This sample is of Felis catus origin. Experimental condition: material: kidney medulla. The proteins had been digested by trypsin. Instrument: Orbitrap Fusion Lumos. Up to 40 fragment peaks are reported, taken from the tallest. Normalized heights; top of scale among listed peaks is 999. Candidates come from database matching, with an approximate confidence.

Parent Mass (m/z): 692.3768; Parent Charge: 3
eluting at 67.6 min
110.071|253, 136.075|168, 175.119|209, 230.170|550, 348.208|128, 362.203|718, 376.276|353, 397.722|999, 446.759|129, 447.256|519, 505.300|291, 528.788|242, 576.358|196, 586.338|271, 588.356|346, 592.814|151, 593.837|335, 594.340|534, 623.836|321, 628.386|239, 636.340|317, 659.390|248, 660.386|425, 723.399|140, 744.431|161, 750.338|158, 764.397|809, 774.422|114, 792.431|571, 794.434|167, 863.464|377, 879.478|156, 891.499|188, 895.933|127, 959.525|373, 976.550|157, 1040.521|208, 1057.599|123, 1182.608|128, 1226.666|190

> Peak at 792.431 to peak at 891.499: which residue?
gap=99.068; residue=valine (V); residue mass=99.068

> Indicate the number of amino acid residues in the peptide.
The peptide is 15 residues long.

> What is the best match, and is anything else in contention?
[TMT6plex]-LDAGHAVYQVSEAEK[TMT6plex]
Estimated confidence: near certain

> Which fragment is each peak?
b6^2 = 397.722, b5^2 = 362.203, y5 = 792.431, whole tag = 230.170, b7^2 = 447.256, y1 = 376.276, b4 = 586.338, immonium H = 110.071, b8^2 = 528.788, y3 = 576.358, y6 = 891.499, immonium Y = 136.075, b6 = 794.434, b9^2 = 592.814, b5 = 723.399, y5-H2O = 774.422